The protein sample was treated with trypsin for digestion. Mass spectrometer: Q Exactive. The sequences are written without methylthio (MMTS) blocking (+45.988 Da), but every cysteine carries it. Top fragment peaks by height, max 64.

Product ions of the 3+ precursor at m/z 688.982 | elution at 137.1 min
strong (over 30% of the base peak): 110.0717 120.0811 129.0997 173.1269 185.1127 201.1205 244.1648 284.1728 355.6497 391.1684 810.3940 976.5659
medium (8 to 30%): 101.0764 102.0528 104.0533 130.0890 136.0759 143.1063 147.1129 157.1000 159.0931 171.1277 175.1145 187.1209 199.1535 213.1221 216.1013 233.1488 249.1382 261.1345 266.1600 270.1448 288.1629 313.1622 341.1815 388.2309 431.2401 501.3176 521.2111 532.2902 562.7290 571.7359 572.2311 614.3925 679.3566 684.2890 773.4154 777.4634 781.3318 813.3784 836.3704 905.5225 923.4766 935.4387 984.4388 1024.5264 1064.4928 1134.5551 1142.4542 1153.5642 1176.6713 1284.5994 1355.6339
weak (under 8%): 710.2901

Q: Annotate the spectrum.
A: immonium M at 104.0533, immonium H at 110.0717, immonium F at 120.0811, y1 at 147.1129, a2 at 157.1000, y2-H2O at 266.1600, y2 at 284.1728, b6 2+ at 355.6497, b7 2+ at 391.1684, y3 at 431.2401, b9 2+ at 521.2111, y4 at 532.2902, b10-H2O 2+ at 562.7290, b10 2+ at 571.7359, y5 at 679.3566, b6 at 710.2901, b7 at 781.3318, y6 at 810.3940, y7 at 923.4766, y16 2+ at 984.4388, y8 at 1024.5264, b10 at 1142.4542, y9 at 1153.5642, y10 at 1284.5994, y11 at 1355.6339

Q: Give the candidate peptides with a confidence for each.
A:
* PSQMEHAMETLMFTFHK: secure, 99%

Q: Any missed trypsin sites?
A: No.

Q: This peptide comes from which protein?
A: Protein S100-A10 (S100A10, P27003), residues 2 to 18.